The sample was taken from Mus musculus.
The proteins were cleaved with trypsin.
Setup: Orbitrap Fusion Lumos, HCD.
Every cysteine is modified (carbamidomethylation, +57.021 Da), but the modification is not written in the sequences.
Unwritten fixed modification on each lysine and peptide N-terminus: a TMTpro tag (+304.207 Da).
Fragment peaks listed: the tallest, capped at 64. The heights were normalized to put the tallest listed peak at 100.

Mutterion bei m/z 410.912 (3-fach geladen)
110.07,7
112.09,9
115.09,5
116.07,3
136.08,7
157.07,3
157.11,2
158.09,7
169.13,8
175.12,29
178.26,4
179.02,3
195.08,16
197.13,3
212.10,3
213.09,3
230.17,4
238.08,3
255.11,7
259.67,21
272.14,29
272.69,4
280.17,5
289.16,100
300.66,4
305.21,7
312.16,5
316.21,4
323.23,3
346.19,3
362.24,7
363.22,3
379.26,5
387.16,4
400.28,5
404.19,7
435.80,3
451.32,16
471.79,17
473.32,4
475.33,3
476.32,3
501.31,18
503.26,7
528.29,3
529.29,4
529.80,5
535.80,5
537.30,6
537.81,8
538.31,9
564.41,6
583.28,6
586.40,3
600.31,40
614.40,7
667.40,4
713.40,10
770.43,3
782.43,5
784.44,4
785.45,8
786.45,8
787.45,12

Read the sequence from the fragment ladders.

At charge 3+, a precursor m/z of 410.912 gives a neutral mass of 1229.714 Da.

y ladder as read from the C-terminus, with water plus a proton (19.018) as the base:
y1 175.12: +156.10 = R
y2 289.16: +114.04 = N
y3 404.19: +115.03 = maybe D
y4 503.26: +99.07 = V
y5 600.31: +97.05 = P
y6 713.40: +113.09 = L/I
Step from the last y ion to MH+: 517.32 = tentatively G + R, or N + V, after taking off the terminal +304.21, order unknown

From these steps alone: (517.32 Da)LPV(115.03 Da)NR. Leu and Ile weigh the same, so both are written L.

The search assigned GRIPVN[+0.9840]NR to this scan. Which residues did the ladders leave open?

517.32 = [+304.2071]-GR (calculated 517.330)
115.03 = N[+0.9840] (calculated 115.027)
The whole peptide comes to 1229.717 Da, against 1229.714 measured.

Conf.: 0.99
Peak identities: 112.09 immonium R-NH3, 157.11 y1-H2O, 158.09 y1-NH3, 169.13 int PV-CO, 175.12 y1, 197.13 int PV, 259.67 b2²⁺, 272.14 y2-NH3, 289.16 y2, 300.66 y5²⁺, 305.21 cleaved tag, 312.16 int PVN[+0.9840], 316.21 b3²⁺, 362.24 b1, 387.16 y3-NH3, 404.19 y3, 471.79 b6²⁺, 501.31 b2-NH3, 503.26 y4, 583.28 y5-NH3, 600.31 y5, 614.40 b3-NH3, 713.40 y6